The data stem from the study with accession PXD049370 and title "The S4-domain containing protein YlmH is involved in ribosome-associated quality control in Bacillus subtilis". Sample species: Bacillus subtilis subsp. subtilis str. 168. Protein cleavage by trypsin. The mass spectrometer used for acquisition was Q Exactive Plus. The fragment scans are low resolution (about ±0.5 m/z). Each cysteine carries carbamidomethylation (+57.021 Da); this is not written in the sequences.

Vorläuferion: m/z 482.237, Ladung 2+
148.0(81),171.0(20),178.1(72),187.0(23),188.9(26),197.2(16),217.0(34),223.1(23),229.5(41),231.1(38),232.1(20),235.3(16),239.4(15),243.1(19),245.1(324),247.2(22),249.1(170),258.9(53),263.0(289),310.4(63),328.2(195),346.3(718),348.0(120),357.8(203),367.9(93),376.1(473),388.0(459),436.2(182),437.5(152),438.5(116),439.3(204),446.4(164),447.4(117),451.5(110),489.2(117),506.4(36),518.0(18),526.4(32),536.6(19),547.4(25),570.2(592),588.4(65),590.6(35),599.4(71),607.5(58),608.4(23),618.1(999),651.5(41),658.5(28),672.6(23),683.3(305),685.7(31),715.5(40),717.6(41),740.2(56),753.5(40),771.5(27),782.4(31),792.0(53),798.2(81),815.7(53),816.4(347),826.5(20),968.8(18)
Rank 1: [+42.0106]-YGLIEPTE
Estimated probability: 90%
Chemical formula: C44H66N8O16 | Calculated mass: 962.4597 Da | Protein match: Ribosome hibernation promotion factor (yvyD, P28368) | Organism: Bacillus subtilis | Precursor neutral mass: 962.459 Da | Residues whose order the peaks leave open: Y1-G2
Peak identities: y(1)+ at 148.0, a(1)+ at 178.1, y(2)-H2O+ at 231.1, b(2)-H2O+ at 245.1, y(2)+ at 249.1, b(2)+ at 263.0, y(3)-H2O+ at 328.2, y(3)+ at 346.3, a(3)+ at 348.0, b(3)+ at 376.1, b(4)+ at 489.2, y(5)+ at 588.4, b(5)+ at 618.1, b(6)+ at 715.5, b(7)-H2O+ at 798.2, b(7)+ at 816.4